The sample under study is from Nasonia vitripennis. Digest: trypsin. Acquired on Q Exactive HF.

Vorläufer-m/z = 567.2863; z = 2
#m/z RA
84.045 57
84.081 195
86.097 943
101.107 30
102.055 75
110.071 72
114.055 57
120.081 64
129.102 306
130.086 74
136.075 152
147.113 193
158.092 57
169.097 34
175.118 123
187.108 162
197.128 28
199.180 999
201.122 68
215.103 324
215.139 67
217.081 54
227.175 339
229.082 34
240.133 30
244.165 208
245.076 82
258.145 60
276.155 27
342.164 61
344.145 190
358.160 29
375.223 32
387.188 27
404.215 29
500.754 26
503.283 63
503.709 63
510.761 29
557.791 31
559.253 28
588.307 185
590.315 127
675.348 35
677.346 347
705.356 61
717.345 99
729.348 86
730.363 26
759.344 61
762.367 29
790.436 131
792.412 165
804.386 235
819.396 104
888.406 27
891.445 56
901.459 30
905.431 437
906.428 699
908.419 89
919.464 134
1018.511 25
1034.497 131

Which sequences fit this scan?
VDELSSVQEK, probability 0.99

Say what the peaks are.
m/z 147.113: y1+
m/z 276.155: y2+
m/z 404.215: y3+
m/z 503.283: y4+
m/z 590.315: y5+
m/z 677.346: y6+
m/z 790.436: y7+
m/z 919.464: y8+
m/z 1034.497: y9+
m/z 215.103: b2+
m/z 344.145: b3+
m/z 730.363: b7+
m/z 129.102: y1-H2O+
m/z 130.086: y1-NH3+
m/z 258.145: y2-H2O+
m/z 387.188: y3-NH3+
m/z 901.459: y8-H2O+
m/z 187.108: a2+
m/z 358.160: internal-DEL
m/z 84.045: immonium E-H2O
m/z 84.081: immonium K-NH3
m/z 86.097: immonium L/I
m/z 101.107: immonium K
m/z 102.055: immonium E
Looks chimeric with: LLTSEGEVQR, charge 2, m/z 566.30; its peaks: y1+ 175.118, b2+ 227.175, y5+ 588.307, y7+ 804.386, y8+ 905.431, y9+ 1018.511